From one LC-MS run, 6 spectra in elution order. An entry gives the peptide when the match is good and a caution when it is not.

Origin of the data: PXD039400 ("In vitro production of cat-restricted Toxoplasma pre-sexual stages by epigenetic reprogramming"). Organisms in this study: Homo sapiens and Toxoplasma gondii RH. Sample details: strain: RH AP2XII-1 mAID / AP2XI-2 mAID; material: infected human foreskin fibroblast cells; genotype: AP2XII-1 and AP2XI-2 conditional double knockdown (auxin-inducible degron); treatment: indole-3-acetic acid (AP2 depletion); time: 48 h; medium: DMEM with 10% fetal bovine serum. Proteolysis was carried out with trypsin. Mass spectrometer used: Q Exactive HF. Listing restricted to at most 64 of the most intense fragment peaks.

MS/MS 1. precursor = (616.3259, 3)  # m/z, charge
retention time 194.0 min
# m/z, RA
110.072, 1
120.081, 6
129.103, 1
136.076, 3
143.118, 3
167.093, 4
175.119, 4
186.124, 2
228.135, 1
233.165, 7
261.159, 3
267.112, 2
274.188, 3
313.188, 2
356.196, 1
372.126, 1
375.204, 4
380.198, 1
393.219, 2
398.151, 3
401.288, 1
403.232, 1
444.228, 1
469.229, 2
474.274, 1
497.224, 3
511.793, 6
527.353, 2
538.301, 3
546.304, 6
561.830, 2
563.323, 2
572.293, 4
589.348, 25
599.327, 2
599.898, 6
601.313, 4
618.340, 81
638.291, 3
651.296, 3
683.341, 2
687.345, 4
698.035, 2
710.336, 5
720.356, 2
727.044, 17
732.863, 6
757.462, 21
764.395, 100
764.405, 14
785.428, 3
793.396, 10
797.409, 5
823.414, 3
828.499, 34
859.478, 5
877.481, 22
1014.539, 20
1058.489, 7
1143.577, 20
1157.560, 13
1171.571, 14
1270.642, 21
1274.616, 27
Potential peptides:
#1 FLNVVMEHIPETVYR - firm, 99%
Annotated peaks: y6 at 764.40; y10 at 1274.62; y7 at 877.48; y9 at 1143.58; y8 at 1014.54; a2 at 233.17; imm. F at 120.08; y7-H2O at 859.48; y1 at 175.12; y11 2+ at 687.35; b3 at 375.20; y9 2+ at 572.29; y4 at 538.30; imm. Y at 136.08; int. MEH at 398.15; b2 at 261.16; int. NVV at 313.19; int. NVVM at 444.23; imm. H at 110.07; b4 at 474.27

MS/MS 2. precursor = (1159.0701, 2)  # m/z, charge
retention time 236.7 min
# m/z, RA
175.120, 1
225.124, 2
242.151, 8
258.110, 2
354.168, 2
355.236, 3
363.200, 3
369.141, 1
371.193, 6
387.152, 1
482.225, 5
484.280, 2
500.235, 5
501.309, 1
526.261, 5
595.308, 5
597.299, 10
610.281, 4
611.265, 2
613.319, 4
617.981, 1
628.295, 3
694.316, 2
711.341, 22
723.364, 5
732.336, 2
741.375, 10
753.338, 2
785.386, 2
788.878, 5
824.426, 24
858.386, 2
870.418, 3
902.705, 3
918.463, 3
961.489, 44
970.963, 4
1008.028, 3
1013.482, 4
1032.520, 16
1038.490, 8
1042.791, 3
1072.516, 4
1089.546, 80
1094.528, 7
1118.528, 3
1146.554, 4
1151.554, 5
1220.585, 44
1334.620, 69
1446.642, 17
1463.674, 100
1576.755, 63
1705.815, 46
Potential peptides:
#1 IQLEQEIENMGAHLNAYTSR - firm, 99%
Annotated peaks: y13 at 1463.67; y10 at 1089.55; y12 at 1334.62; y14 at 1576.76; y15 at 1705.82; y8 at 961.49; y11 at 1220.59; y7 at 824.43; y6 at 711.34; y13-NH3 at 1446.64; y9 at 1032.52; y5 at 597.30; b6 at 741.38; b2 at 242.15; y18 2+ at 1038.49; int. QLE at 371.19; int. LEQE at 500.24; y4 at 526.26; b6-H2O at 723.36; b5-NH3 at 595.31; y14 2+ at 788.88; y10-NH3 at 1072.52; b3 at 355.24; y3 at 363.20; b4 at 484.28; int. EQ at 258.11; y6-NH3 at 694.32; b2-NH3 at 225.12; y13 2+ at 732.34; int. EQE at 387.15; y1 at 175.12; int. EQE-H2O at 369.14

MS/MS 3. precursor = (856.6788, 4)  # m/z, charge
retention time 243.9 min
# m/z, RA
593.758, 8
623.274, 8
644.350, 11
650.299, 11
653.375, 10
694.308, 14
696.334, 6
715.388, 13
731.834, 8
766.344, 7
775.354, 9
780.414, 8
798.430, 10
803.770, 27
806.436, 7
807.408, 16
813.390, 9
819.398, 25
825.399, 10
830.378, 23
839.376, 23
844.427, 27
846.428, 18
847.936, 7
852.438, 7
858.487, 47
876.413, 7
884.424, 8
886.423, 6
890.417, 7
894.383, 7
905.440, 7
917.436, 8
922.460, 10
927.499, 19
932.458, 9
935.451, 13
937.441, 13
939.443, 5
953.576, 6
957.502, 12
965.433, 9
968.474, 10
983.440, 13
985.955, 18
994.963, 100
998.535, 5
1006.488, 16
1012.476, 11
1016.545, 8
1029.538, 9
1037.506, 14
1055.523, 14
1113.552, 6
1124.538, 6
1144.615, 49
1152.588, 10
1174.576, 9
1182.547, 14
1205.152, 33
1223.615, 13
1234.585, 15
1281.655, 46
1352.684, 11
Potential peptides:
#1 VLEPETLEGSPALVPPAETEEGTAAQIAEEMSK - good, 90%
Annotated peaks: y19 2+ at 994.96; y19-H2O 2+ at 985.96; y9 at 1006.49; b10 at 1055.52; b10-H2O at 1037.51; y6 at 694.31; b12 at 1223.62; y8 at 935.45; b11 at 1152.59; y5 at 623.27; y8-H2O at 917.44

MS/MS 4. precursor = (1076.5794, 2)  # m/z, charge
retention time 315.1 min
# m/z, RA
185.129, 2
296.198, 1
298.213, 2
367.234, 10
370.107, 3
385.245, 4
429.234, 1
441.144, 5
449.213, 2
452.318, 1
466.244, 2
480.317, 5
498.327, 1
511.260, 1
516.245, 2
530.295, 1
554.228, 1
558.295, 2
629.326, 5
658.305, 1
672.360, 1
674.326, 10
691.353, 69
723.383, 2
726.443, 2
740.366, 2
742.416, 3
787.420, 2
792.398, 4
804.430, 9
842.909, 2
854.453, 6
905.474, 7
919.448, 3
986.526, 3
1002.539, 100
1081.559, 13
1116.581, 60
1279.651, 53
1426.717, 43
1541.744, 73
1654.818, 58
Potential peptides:
#1 ALLSILDFYNPTLPQYQR - firm, 99%
Annotated peaks: y8 at 1002.54; y12 at 1541.74; y5 at 691.35; y9 at 1116.58; y13 at 1654.82; y10 at 1279.65; y11 at 1426.72; b4-H2O at 367.23; y5-NH3 at 674.33; y6 at 804.43; y7 at 905.47; b5-H2O at 480.32; b4 at 385.25; y15-NH3 2+ at 919.45; b7 at 726.44; y6-NH3 at 787.42; y3 at 466.24; y3-NH3 at 449.21; b2 at 185.13; b3 at 298.21; int. SILD at 429.23; b5 at 498.33

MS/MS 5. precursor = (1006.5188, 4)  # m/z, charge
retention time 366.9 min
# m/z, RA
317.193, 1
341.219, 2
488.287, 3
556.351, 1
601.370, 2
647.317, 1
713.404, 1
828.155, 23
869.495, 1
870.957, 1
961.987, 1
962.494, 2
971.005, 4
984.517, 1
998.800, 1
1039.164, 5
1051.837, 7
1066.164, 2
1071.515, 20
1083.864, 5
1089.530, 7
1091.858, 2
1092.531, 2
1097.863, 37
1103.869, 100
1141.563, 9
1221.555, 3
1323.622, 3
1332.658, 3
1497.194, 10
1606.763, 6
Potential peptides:
#1 NLLFLLPPTHVDMETFVDEIGRFPQEDRPLADAAR - good, 90%
Annotated peaks: y29 3+ at 1103.87; y28 3+ at 1071.52; y30 3+ at 1141.56; y28 2+ at 1606.76; y27 3+ at 1039.16; y17 2+ at 971.01; y23-NH3 2+ at 1323.62; b4 at 488.29; b3 at 341.22; b5 at 601.37; y17-NH3 2+ at 962.49; y8 at 869.50; y17-H2O 2+ at 961.99; y3 at 317.19; y9 at 984.52; int. PPTHVD at 647.32; y7 at 713.40

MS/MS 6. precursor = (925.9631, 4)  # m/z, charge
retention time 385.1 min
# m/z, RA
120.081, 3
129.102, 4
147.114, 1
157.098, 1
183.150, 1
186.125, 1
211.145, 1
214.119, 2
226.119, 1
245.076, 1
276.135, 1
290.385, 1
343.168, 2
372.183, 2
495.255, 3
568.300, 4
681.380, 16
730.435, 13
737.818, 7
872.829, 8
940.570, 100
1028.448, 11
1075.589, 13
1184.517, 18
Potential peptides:
#1 GVADLSNC(cam)HMVVMDEADKLLSAEFQPIVEELIK - tentative, 60%
#2 none of these - tentative, 40%
Annotated peaks: y8 at 940.57; b11 at 1184.52; int. PIVEEL at 681.38; y6 at 730.44; int. PIVEE at 568.30; a2 at 129.10; imm. F at 120.08; b4 at 343.17; int. FQ at 276.14; int. PI at 211.15; int. DE at 245.08; int. PI-CO at 183.15; b2 at 157.10; y1 at 147.11; int. QP at 226.12